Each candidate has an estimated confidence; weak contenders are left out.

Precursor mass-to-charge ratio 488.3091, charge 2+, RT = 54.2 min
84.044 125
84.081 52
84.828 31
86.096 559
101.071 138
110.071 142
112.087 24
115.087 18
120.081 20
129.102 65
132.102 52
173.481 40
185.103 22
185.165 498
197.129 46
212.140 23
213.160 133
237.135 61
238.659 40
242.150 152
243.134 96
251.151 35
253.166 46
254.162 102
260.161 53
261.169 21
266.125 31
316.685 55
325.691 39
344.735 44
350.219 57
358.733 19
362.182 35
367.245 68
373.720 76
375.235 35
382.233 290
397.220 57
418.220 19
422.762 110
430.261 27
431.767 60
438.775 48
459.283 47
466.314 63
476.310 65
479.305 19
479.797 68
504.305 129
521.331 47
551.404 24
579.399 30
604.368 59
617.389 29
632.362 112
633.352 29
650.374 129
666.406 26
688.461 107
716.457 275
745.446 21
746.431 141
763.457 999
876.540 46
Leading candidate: VLPRLHQL
Conf.: 99%
PTMs: none
Molecular formula: C45H78N14O10
Error: +1.1 ppm
Share of listed intensity explained: 80%
Bonds covered: 7 of 7
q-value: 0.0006
Protein: Probable rRNA-processing protein EBP2 (EBNA1BP2, Q99848)
Protein positions: 119-126
Organism: Homo sapiens
Measured neutral mass: 974.604 Da
Peak identities:
84.044 125 imm(Q-NH3)
84.081 52 ?
84.828 31 ?
86.096 559 imm(L/I)
101.071 138 imm(Q)
110.071 142 imm(H)
112.087 24 imm(R-NH3)
115.087 18 ?
120.081 20 ?
129.102 65 ?
132.102 52 y1
173.481 40 ?
185.103 22 ?
185.165 498 a2
197.129 46 ?
212.140 23 ?
213.160 133 b2
237.135 61 ?
238.659 40 ?
242.150 152 y2-H2O
243.134 96 y2-NH3
251.151 35 internal LH
253.166 46 ?
254.162 102 internal PR
260.161 53 y2
261.169 21 ?
266.125 31 internal HQ
316.685 55 ?
325.691 39 ?
344.735 44 ?
350.219 57 b6-NH3++
358.733 19 b6++
362.182 35 ?
367.245 68 internal LPR
373.720 76 y6-NH3++
375.235 35 ?
382.233 290 y6++
397.220 57 y3
418.220 19 ?
422.762 110 b7++
430.261 27 y7-NH3++
431.767 60 ?
438.775 48 y7++
459.283 47 ?
466.314 63 b4
476.310 65 ?
479.305 19 p-H2O++
479.797 68 p-NH3++
504.305 129 internal PRLH
521.331 47 ?
551.404 24 a5
579.399 30 b5
604.368 59 ?
617.389 29 ?
632.362 112 internal PRLHQ
633.352 29 ?
650.374 129 ?
666.406 26 y5
688.461 107 a6
716.457 275 b6
745.446 21 ?
746.431 141 y6-NH3
763.457 999 y6
876.540 46 y7

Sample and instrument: Derived from Homo sapiens. Sample conditions: run type: fraction series; strain: SK-N-MC expressing HLA-A*02:01; material: cells; health: Ewing sarcoma; treatment: interferon gamma; dose: 100 IU/mL; time: 24 h; extract: HLA class I peptides (bb7.2 immunoprecipitation); fraction: 1. These are peptides measured without any protease digest. For these measurements the instrument was Orbitrap Fusion and fragmentation was done by HCD.